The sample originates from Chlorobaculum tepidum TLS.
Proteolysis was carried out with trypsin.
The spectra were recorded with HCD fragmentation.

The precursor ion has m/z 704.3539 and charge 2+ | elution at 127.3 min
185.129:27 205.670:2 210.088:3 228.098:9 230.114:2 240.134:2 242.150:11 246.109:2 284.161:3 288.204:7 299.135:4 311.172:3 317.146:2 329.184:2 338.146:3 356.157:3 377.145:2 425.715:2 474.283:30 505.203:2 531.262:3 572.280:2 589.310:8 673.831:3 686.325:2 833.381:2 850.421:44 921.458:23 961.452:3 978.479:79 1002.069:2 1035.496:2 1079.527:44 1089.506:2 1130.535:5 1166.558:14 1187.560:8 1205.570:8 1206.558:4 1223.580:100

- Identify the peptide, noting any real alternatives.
  1. AIGSTGAFNDWIR, 99%

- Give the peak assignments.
  185.129 [b2]; 228.098 [int GST-H2O]; 230.114 [int TGA]; 242.150 [b3]; 246.109 [int GST]; 288.204 [y2]; 311.172 [b4-H2O]; 317.146 [int STGA]; 329.184 [b4]; 377.145 [int FND]; 425.715 [y6 2+]; 474.283 [y3]; 531.262 [y9-H2O 2+]; 572.280 [y4-NH3]; 589.310 [y4]; 686.325 [y5-NH3]; 850.421 [y6]; 921.458 [y7]; 961.452 [y8-NH3]; 978.479 [y8]; 1079.527 [y9]; 1166.558 [y10]; 1205.570 [y11-H2O]; 1206.558 [y11-NH3]; 1223.580 [y11]

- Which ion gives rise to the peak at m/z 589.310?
  Ion y4 is the peak at m/z 589.310: the last 4 residues (DWIR), charge 1+.